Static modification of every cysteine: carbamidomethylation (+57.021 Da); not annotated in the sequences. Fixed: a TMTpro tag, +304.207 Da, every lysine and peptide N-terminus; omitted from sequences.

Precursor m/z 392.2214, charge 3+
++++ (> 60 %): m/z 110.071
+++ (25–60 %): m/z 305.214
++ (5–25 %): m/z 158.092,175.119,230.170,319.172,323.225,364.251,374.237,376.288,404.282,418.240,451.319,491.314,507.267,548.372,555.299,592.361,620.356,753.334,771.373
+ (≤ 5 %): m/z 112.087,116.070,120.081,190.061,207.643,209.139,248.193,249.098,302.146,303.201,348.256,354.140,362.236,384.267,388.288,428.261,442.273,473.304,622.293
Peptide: VSEHVGSR
Match probability: 0.99
Close rivals: none
Modified residues: only the fixed ones | Residues whose order the peaks leave open: G6-S7
Marked peaks: 110.071: H immonium, 112.087: R-NH3 immonium, 158.092: y1-NH3, 175.119: y1, 302.146: y3-NH3, 305.214: cleaved tag, 319.172: y3, 354.140: SEH internal, 376.288: a1, 404.282: b1, 418.240: y4, 473.304: b2-H2O, 491.314: b2, 555.299: y5, 592.361: a3, 620.356: b3, 771.373: y7

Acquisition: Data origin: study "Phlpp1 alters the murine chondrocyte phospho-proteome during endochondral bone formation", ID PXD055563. Sample from Mus musculus. Sample conditions: material: chondrocytes; extract: total protein (unenriched); fraction: 07. Digested with trypsin. For these measurements the instrument was Orbitrap Fusion Lumos.